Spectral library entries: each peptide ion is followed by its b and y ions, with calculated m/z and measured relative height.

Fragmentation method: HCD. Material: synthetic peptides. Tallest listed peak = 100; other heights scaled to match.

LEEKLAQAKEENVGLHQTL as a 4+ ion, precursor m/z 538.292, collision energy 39
132.102(75) y1+
233.150(29) y2+
243.134(100) b2+
361.208(14) y3+
372.177(22) b3+
384.224(17) y7++
498.267(46) y4+
500.271(32) b4+
570.817(14) b10++
611.351(8) y5+
613.356(28) b5+
634.336(11) y11++
635.338(23) b11++
668.373(54) y6+
684.393(23) b6+
692.359(25) b12++
767.441(12) y7+
770.404(34) b14++
812.451(18) b7+
881.484(14) y8+
883.488(22) b8+
1010.527(6) y9+
1139.569(8) y10+

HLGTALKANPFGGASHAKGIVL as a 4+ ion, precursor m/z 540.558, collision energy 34
132.102(73) y1+
231.170(35) y2+
251.150(100) b2+
308.172(3) b3+
369.237(9) y7++
396.740(19) b8++
409.219(4) b4+
418.572(3) y13+++
422.231(3) b13+++
453.761(37) b9++
480.257(27) b5+
502.288(13) b10++
505.293(9) y11++
520.607(8) b16+++
529.371(4) y5+
544.286(6) b17+++
575.822(9) b11++
578.827(4) y12++
584.337(13) y18+++
586.985(11) b18+++
593.341(51) b6+
600.408(7) y6+
604.333(8) b12++
605.992(40) b19+++
627.354(23) y13++
632.844(6) b13++
637.027(6) y20+++
643.687(21) b20+++
668.362(9) b14++
676.709(10) b21+++
684.375(5) y14++
711.878(8) b15++
721.436(9) b7+
737.467(5) y7+
780.408(8) b16++
906.516(9) b9+
1009.579(8) y11+

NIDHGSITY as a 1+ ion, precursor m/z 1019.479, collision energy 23
283.129(1) y2+
480.220(29) b4+
537.242(19) b5+
540.266(2) y5+
624.274(28) b6+
677.325(32) y6+
737.358(100) b7+
792.352(25) y7+
838.405(48) b8+
905.436(5) y8+

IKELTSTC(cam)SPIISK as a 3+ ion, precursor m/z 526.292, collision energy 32
147.113(10) y1+
234.145(42) y2+
242.186(12) b2+
279.186(33) y5++
293.184(2) b5++
322.703(6) y6++
347.229(41) y3+
371.229(11) b3+
402.718(10) y7++
453.242(8) y8++
460.313(13) y4+
484.313(7) b4+
557.366(100) y5+
585.361(12) b5+
644.398(85) y6+
672.393(12) b6+
732.392(5) y13++
773.440(8) b7+
804.428(62) y7+
905.476(12) y8+
933.471(3) b8+
992.508(7) y9+
1020.503(4) b9+
1093.556(1) y10+
1230.640(3) b11+

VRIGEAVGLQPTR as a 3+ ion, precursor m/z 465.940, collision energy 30
175.119(20) y1+
187.113(9) y3++
276.167(5) y2+
307.685(1) y5++
313.685(4) b6++
363.219(3) b7++
373.219(100) y3+
391.730(5) b8++
426.282(2) b4+
501.278(48) y4+
555.325(26) b5+
614.362(12) y5+
626.362(81) b6+
671.383(74) y6+
725.430(24) b7+
770.452(5) y7+
782.452(79) b8+
895.536(17) b9+
1023.595(3) b10+

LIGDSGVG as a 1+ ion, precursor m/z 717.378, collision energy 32
175.108(23) y2+
227.175(100) b2+
232.129(16) y3+
284.197(25) b3+
319.161(20) y4+
399.224(62) b4+
486.256(23) b5+
491.210(23) y6+
543.277(56) b6+
604.294(26) y7+
642.346(34) b7+

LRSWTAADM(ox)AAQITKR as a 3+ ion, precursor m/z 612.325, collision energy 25
467.761(50) y8++
517.346(50) y4+
524.748(100) b9++
645.404(100) y5+
716.441(100) y6+
787.478(100) y7+
901.453(100) b8+

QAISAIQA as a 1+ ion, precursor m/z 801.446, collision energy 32
200.103(79) b2+
218.114(37) y2+
313.187(77) b3+
331.198(19) y3+
400.219(35) b4+
471.256(100) b5+
584.340(27) b6+

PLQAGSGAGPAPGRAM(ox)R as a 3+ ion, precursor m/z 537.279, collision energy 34
175.119(10) y1+
211.144(40) b2+
339.203(40) b3+
410.240(8) b4+
436.232(8) y8++
464.743(13) y9++
500.261(6) y10++
528.772(16) y11++
572.288(13) y12++
600.799(68) y13++
636.317(95) y14++
700.347(100) y15++
703.367(3) y6+
739.373(6) b9+
756.889(29) y16++

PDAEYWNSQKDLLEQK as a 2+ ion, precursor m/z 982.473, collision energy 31
147.113(19) y1+
213.087(47) b2+
275.171(46) y2+
284.124(68) b3+
404.214(30) y3+
413.167(100) b4+
517.298(35) y4+
576.230(53) b5+
630.382(31) y5+
667.786(12) b11++
724.328(6) b12++
745.409(20) y6+
762.309(23) b6+
776.394(19) y12++
840.915(7) y13++
873.504(17) y7+
876.434(17) y14++
933.947(9) y15++
963.384(9) b8+
1001.563(12) y8+
1088.595(28) y9+
1202.638(43) y10+
1334.565(17) b11+
1388.717(35) y11+
1447.649(9) b12+
1551.780(11) y12+
1689.776(5) b14+

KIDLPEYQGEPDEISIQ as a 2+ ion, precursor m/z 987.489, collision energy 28
147.076(100) y1+
242.186(3) b2+
260.160(46) y2+
347.193(23) y3+
357.213(7) b3+
460.277(9) y4+
470.297(44) b4+
567.350(2) b5+
587.293(1) b10++
589.319(1) y5+
693.333(3) b12++
696.393(14) b6+
757.854(20) b13++
801.399(37) y7+
814.396(8) b14++
857.912(16) b15++
859.456(18) b7+
914.454(4) b16++
930.441(1) y8+
987.515(52) b8+
1044.536(6) b9+
1115.521(4) y10+
1173.579(77) b10+
1278.585(1) y11+
1385.658(5) b12+
1504.680(2) y13+
1514.701(4) b13+
1627.785(2) b14+